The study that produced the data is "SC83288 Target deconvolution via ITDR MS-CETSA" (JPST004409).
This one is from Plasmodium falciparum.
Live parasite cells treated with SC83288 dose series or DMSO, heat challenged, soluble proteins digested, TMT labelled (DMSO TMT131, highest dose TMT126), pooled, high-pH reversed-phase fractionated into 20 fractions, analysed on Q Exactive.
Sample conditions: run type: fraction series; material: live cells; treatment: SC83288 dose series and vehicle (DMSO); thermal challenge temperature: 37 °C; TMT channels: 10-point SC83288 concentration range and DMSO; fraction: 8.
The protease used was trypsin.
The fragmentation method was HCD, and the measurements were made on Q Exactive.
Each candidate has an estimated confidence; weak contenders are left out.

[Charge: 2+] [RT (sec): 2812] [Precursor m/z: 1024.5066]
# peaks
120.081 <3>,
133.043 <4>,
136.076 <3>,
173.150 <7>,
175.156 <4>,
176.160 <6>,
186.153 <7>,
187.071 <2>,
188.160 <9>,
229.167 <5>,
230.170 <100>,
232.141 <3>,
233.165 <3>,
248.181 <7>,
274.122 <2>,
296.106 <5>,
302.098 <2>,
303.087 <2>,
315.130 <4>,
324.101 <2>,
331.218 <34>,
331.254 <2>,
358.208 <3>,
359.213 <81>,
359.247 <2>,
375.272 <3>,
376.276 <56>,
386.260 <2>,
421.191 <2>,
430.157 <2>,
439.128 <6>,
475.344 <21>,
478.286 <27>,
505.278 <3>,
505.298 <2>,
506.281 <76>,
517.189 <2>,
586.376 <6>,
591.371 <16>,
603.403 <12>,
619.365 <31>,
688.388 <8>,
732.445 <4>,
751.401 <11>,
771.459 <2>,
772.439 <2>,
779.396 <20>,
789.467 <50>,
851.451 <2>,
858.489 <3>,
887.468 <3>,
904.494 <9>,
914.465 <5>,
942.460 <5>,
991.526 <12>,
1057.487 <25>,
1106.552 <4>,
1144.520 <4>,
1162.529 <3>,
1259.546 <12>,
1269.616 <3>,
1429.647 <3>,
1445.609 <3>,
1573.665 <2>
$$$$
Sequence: [+229.1629]-EFIC[+57.0215]YDSN[+0.9840]GEQVK[+229.1629] (very high, 99%)
Elemental formula: C84[13C]8H140N18[15N]2O30S; Calculated mass: 2046.9974 Da; Precursor mass error: +0.6 ppm; Bond coverage: 12 of 12; Protein match: E1 ubiquitin-activating enzyme (PF3D7_1225800, Q8I5F9); Organism: Plasmodium falciparum; Neutral mass: 2046.999 Da; Residues the ladder does not order: none
Explained peaks: 376.276: y1, 475.344: y2, 603.403: y3, 732.445: y4, 789.467: y5, 904.494: y6, 991.526: y7, 1106.552: y8, 1269.616: y9, 1429.647: y10, 359.213: b1, 506.281: b2, 619.365: b3, 779.396: b4, 942.460: b5, 1057.487: b6, 1144.520: b7, 1259.546: b8, 1445.609: b10, 1573.665: b11, 359.247: y1-NH3, 586.376: y3-NH3, 771.459: y5-H2O, 772.439: y5-NH3, 887.468: y6-NH3, 331.218: a1, 478.286: a2, 591.371: a3, 751.401: a4, 914.465: a5, 187.071: int GE, 274.122: int IC[+57.0215], 296.106: int C[+57.0215]Y-CO, 302.098: int N[+0.9840]GE, 315.130: int GEQ, 324.101: int C[+57.0215]Y, 421.191: int FIC[+57.0215], 430.157: int N[+0.9840]GEQ, 439.128: int C[+57.0215]YD, 120.081: F immonium, 133.043: C(cam) immonium, 136.076: Y immonium, 230.170: whole tag